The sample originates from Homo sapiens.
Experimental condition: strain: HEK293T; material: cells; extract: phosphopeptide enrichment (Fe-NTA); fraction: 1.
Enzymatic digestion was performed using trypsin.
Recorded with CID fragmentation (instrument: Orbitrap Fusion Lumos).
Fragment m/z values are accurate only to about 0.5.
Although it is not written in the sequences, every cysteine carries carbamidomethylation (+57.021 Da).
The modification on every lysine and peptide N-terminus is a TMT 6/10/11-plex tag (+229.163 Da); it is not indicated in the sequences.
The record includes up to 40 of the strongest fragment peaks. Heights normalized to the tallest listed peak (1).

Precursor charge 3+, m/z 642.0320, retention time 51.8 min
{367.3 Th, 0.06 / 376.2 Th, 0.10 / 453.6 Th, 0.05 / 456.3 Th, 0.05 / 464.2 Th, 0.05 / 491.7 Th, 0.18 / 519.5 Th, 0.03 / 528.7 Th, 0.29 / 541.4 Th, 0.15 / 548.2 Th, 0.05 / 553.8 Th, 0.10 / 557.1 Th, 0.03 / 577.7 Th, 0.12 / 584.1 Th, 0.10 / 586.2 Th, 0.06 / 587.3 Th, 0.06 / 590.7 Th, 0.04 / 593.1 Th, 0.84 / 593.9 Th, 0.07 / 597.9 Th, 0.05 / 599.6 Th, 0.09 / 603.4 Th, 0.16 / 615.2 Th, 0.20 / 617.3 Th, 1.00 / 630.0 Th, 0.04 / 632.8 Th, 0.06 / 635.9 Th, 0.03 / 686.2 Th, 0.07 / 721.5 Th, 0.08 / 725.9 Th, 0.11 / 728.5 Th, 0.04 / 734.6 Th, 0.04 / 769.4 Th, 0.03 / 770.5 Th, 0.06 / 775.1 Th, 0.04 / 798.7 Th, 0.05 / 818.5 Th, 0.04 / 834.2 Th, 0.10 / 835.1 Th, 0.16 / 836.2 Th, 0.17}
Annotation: 376.2 y1 +K; 548.2 y3 +GD; 587.3 b1 +K; 491.7 b6^2; 541.4 b7^2 +V; 775.1 b11^2; 617.3 y4-H3PO4; 725.9 b11-H3PO4^2
Proposed peptide: KGPGLAVQS[Phospho]GDK
Estimated probability: 0.99
Elemental formula: C73[13C]12H146N18[15N]3O26P; Calculated mass: 1923.0799 Da; Precursor error: -3.0 ppm; Share of listed intensity explained: 33%; Protein match: RNA-binding protein 14 (RBM14, Q96PK6); Location: 153-164; Measured neutral mass: 1923.074 Da; Order not shown by the fragments: G2-A6, Q8-S9, G10-D11